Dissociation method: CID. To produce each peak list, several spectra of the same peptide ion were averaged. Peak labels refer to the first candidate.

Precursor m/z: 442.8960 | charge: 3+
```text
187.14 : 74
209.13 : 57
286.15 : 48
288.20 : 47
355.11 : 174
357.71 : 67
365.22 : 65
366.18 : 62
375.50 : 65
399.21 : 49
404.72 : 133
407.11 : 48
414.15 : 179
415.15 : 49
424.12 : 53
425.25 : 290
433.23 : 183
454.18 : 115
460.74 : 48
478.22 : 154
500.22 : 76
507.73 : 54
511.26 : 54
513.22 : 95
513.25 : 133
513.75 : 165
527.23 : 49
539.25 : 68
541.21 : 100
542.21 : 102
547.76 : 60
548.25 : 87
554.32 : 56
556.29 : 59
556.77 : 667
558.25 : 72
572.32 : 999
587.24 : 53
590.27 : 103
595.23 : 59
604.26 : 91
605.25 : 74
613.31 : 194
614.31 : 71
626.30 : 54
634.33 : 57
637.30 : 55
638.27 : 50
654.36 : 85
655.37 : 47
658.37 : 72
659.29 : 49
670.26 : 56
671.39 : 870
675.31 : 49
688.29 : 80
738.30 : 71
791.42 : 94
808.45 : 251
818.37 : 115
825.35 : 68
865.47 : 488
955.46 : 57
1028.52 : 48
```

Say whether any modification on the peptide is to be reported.
Yes, the peptide has carbamidomethylation on C4.

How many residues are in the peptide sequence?
Its length is 11 residues.

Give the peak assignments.
* 288.20 = y2
* 425.25 = y3
* 572.32 = y4
* 671.39 = y5
* 808.45 = y6
* 404.72 = y6^2+
* 865.47 = y7
* 433.23 = y7^2+
* 513.25 = y8^2+
* 556.77 = y9^2+
* 613.31 = y10^2+
* 554.32 = y4-H2O
* 654.36 = y5-NH3
* 791.42 = y6-NH3
* 547.76 = y9-H2O^2+
* 548.25 = y9-NH3^2+
* 638.27 = b6-H2O
* 187.14 = a2
* 355.11 = internal C(cam)GH
* 454.18 = internal C(cam)GHV
* 513.75 = y8^2+ M+1
* 655.37 = y5-NH3 M+1

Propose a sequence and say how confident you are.
TLSC(cam)GHVFHLR (0.99)

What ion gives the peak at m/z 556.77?
m/z: 556.77 | Ion: y9^2+ | Description: the last 9 residues (SCGHVFHLR), charge 2+

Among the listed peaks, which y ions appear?
y2, y3, y4, y5, y6, y7, y8, y9 and y10.